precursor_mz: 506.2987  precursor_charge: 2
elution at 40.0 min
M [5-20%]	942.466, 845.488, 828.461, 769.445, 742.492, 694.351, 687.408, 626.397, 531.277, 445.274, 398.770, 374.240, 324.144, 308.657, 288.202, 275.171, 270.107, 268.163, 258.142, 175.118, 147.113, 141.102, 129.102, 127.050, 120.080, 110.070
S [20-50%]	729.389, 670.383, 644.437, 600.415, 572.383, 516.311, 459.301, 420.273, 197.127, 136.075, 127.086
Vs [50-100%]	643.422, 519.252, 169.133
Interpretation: GDPVAILK[Carbamyl]R [fairly high]
Mods: carbamylation on K8
Formula: C44H78N14O13
Explained intensity: 31%
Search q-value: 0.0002
Protein: Ribosome-binding protein 1 (RRBP1, Q9P2E9)
Species: Homo sapiens
Order not fixed by the main ion series: G1-D2, L7-K8
What each peak is:
| m/z | ion |
|---|---|
| 175.12 | y1 |
| 268.16 | int(PVA) |
| 270.11 | b3 |
| 420.27 | y7^2 |
| 459.30 | y3 |
| 572.38 | y4 |
| 626.40 | y5-NH3 |
| 643.42 | y5 |
| 742.49 | y6 |

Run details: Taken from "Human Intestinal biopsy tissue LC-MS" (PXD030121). The specimen is from Homo sapiens. Sample conditions: material: colon biopsy tissue; clinical group: severe ulcerative colitis; treatment: none (no infliximab history). Cleaved with trypsin. How were the spectra acquired? On Orbitrap Exploris 480, using HCD.